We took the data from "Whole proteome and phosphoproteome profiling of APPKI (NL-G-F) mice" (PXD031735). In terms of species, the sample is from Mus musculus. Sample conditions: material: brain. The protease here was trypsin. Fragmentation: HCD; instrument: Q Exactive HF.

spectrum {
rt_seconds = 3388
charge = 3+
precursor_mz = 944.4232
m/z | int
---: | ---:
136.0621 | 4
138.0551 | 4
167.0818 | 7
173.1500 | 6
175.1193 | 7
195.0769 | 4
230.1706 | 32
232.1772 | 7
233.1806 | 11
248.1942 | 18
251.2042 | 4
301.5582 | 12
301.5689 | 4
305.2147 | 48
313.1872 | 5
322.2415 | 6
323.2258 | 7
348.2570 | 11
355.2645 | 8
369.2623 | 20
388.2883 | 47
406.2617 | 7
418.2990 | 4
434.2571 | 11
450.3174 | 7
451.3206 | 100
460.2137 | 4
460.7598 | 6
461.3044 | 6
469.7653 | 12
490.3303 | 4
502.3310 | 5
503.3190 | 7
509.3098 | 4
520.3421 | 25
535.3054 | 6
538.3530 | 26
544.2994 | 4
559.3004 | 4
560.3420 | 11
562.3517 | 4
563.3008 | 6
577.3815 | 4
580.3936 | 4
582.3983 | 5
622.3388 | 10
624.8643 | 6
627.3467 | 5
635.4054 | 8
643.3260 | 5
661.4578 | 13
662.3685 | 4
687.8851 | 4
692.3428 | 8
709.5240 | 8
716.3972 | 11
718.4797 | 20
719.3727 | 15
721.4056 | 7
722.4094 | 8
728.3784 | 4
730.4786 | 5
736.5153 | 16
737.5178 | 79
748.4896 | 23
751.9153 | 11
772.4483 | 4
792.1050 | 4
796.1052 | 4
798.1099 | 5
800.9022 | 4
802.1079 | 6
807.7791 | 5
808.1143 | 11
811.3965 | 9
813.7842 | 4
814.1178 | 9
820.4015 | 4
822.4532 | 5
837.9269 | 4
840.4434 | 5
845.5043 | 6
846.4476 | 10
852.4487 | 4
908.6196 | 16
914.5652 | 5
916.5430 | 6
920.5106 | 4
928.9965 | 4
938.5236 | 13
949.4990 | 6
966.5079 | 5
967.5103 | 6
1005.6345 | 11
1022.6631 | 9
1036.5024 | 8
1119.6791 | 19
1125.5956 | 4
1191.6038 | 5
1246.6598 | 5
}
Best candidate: (+304.21)-EEEK(+304.21)ES(+79.97)DS(+79.97)DS(+79.97)EGPIK(+304.21) (95%)
Monoisotopic mass: 2830.2421 Da
Precursor error: +2.0 ppm
Intensity explained: 23%
Protein match: Phosphatase and actin regulator 4 (Phactr4, Q501J7)
Peak identities:
305.2147  whole tag
406.2617  a1
434.2571  b1
451.3206  y1
535.3054  a2
563.3008  b2
627.3467  b5++
661.4578  y3
692.3428  b3
718.4797  y4
719.3727  b7-H3PO4++
916.5430  y6-H3PO4